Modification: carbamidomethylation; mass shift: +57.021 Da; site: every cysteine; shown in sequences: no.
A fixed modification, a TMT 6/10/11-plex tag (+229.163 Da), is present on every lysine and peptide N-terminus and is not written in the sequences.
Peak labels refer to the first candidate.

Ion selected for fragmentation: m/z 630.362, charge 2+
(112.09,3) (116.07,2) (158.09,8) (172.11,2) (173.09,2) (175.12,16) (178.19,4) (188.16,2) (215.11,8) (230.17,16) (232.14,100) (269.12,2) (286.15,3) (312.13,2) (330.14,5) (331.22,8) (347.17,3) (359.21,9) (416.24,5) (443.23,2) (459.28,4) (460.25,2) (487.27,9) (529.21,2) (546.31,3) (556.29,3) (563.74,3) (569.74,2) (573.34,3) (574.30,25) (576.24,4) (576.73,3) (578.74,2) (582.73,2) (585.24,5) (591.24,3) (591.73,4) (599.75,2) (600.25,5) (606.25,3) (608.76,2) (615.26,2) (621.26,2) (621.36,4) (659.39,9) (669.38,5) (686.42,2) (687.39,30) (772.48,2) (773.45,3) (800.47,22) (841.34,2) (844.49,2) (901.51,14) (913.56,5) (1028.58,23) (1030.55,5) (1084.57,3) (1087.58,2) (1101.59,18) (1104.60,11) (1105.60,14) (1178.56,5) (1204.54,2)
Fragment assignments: 175.12: y1, 232.14: y2, 347.17: y3, 460.25: y4, 573.34: y5, 686.42: y6, 773.45: y7, 844.49: y8, 901.51: y9, 359.21: b1, 416.24: b2, 487.27: b3, 574.30: b4, 687.39: b5, 800.47: b6, 913.56: b7, 1028.58: b8, 158.09: y1-NH3, 215.11: y2-NH3, 330.14: y3-NH3, 443.23: y4-NH3, 556.29: b4-H2O, 669.38: b5-H2O, 331.22: a1, 459.28: a3, 546.31: a4, 659.39: a5, 772.48: a6, 621.36: p-H2O^2, 112.09: Imm-R-NH3, 230.17: tag ion
Suggested sequence: EGASILLDGR
Probability correct: 99%
Competing matches: nothing close
PTMs: only the fixed ones
Chemical formula: C51[13C]4H95N14[15N]O18
Explained intensity: 74%
Cleavages seen: 9 of 9
Taxon: Homo sapiens
Residues whose order the peaks leave open: none

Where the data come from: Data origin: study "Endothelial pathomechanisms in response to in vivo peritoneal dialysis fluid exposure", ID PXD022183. The sample material stems from Homo sapiens. Enzymatic digestion was performed using trypsin. The fragmentation method was HCD, and the measurements were made on Q Exactive.